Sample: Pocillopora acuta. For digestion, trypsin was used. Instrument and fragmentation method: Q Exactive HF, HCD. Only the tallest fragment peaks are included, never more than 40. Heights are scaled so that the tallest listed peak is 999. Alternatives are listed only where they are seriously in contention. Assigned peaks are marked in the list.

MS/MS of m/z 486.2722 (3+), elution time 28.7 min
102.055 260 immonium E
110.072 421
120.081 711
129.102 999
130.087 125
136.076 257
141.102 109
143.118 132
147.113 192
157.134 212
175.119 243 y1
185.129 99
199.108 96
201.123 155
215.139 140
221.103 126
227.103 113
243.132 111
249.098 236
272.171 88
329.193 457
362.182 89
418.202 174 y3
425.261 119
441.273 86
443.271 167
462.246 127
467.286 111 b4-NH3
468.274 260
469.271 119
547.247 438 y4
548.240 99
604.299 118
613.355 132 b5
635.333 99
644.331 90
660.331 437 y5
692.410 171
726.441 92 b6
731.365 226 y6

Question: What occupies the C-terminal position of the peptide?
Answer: Residue: arginine (R).

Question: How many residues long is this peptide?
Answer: A total of 12 residues.

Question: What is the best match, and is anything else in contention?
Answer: IKELEIALENER
P(correct): 0.98

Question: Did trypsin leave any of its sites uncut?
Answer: The number of missed sites is 1: after K2.

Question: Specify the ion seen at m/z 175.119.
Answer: The annotation at m/z 175.119 is y1, which stands for the last residue (R), charge 1+.

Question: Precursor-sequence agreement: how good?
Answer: Compared with the calculated m/z (486.2717), the error amounts to +1.0 ppm.